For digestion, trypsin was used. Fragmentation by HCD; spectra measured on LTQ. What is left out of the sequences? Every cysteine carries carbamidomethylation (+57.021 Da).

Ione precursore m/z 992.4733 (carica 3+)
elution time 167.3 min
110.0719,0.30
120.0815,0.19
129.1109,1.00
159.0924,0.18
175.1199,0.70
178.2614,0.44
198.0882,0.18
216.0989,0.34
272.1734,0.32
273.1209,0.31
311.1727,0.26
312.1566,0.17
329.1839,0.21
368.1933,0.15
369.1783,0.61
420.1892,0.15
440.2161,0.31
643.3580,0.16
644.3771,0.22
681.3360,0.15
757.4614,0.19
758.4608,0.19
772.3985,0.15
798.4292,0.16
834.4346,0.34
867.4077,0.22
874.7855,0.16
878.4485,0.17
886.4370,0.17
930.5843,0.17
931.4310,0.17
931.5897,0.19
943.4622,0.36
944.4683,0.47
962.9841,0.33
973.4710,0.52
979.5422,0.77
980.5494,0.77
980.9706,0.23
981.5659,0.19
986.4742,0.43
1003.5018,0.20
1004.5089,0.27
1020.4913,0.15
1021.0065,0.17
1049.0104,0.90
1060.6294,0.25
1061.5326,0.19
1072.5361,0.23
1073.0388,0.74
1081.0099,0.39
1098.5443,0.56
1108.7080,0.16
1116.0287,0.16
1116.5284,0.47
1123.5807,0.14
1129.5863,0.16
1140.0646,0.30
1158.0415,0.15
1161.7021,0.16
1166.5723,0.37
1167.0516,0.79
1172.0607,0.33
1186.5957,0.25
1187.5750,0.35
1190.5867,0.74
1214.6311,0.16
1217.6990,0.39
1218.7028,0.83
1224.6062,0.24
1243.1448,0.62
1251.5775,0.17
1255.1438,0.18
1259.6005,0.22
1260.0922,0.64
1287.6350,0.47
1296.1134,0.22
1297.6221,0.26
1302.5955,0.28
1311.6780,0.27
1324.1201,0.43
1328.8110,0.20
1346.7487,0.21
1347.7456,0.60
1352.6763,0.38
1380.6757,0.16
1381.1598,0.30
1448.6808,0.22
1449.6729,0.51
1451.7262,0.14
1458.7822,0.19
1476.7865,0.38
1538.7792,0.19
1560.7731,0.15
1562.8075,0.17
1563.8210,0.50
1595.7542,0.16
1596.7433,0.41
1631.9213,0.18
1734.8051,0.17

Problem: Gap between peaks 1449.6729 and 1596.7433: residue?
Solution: Gap: 147.0704 | Match: phenylalanine (F) | Residue mass: 147.0684

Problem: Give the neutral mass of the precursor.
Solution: 2974.398 Da. Working: subtract the proton mass 1.00728 from the m/z, then multiply by 3.

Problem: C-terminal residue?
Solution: Residue: arginine (R).

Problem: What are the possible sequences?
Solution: QSLGAWTAAEVGAHFFDN(deam)VSNEQTAAPR
Probability: 0.98

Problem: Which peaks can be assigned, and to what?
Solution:
mz,ion
110.0719,imm(H)
120.0815,imm(F)
159.0924,imm(W)
175.1199,y(1)
198.0882,b(2)-H2O
216.0989,b(2)
272.1734,y(2)
311.1727,b(3)-H2O
312.1566,b(3)-NH3
329.1839,b(3)
368.1933,b(4)-H2O
369.1783,b(4)-NH3
440.2161,b(5)-NH3
643.3580,y(6)
681.3360,b(14)-H2O^2
772.3985,y(7)
867.4077,y(15)^2
886.4370,b(9)
931.4310,y(17)^2
973.4710,y(9)
980.9706,y(18)^2
986.4742,p-H2O^3
1072.5361,y(10)
1081.0099,y(20)^2
1116.5284,y(21)^2
1158.0415,b(22)-H2O^2
1167.0516,y(22)^2
1187.5750,y(11)
1224.6062,b(13)-H2O
1251.5775,y(23)-NH3^2
1260.0922,y(23)^2
1302.5955,y(12)
1324.1201,y(25)^2
1380.6757,y(26)^2
1449.6729,y(13)
1596.7433,y(14)

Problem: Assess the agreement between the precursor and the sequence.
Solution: By calculation the m/z is 992.4688, which means an error of +4.5 ppm.